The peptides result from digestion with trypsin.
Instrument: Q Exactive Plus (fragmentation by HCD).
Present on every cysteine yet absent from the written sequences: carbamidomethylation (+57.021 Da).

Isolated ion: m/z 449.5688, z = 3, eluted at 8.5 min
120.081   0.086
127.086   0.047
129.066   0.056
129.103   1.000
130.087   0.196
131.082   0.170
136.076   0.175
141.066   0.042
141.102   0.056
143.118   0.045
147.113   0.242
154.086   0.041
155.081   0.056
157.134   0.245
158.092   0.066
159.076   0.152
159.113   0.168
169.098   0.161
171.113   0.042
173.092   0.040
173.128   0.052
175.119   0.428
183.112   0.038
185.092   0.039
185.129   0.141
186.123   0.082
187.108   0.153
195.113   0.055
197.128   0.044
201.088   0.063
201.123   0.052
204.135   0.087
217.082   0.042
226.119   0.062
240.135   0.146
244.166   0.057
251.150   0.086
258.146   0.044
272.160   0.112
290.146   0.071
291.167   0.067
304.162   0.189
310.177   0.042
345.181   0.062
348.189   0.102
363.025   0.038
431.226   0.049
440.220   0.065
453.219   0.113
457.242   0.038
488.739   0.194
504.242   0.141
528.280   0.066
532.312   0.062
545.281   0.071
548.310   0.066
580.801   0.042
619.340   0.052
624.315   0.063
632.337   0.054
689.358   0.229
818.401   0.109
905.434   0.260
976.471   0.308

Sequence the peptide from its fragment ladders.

Precursor at m/z 449.5688 and 3+, hence neutral mass 1345.685 Da.

y ions in order from the C-terminus, measured from water plus a proton (19.018):
y1 175.119: +156.101 = R
y2 304.162: +129.043 = E
y4 504.242: +200.080 = possibly A + E
y5 632.337: +128.095 = K
y6 689.358: +57.021 = G
y7 818.401: +129.043 = E
y8 905.434: +87.033 = S
y9 976.471: +71.037 = A
Final y -> MH+: 370.22 = a gap, not read here

b-ion series, N-terminus onward, starting at 1.007 (a proton):
b2 187.108: +186.101 = possibly S + V
b3 258.146: +71.038 = A

Joining the ladders at b 258.146 and y 976.471: 113.08 = L/I

Partial sequence: <gap 186.101>ALASEGK<gap 200.080>ER. Each L may be isoleucine.

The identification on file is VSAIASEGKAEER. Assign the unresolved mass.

186.101 Da is VS, whose residues add up to 186.100.
200.080 Da is AE, whose residues add up to 200.080.
The peptide's calculated mass is 1345.684 Da.

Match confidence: 99%
Fragment assignments:
- 175.119: y1
- 304.162: y2
- 504.242: y4
- 632.337: y5
- 689.358: y6
- 345.181: y6(2+)
- 818.401: y7
- 905.434: y8
- 453.219: y8(2+)
- 976.471: y9
- 488.739: y9(2+)
- 545.281: y10(2+)
- 580.801: y11(2+)
- 624.315: y12(2+)
- 187.108: b2
- 258.146: b3
- 158.092: y1-NH3
- 169.098: b2-H2O
- 240.135: b3-H2O
- 159.113: a2
- 131.082: int. SA-CO
- 141.066: int. SA-H2O
- 157.134: int. AI-CO
- 159.076: int. SA
- 173.092: int. AE-CO
- 185.129: int. AI
- 186.123: int. GK
- 201.088: int. AE
- 217.082: int. SE
- 272.160: int. SAI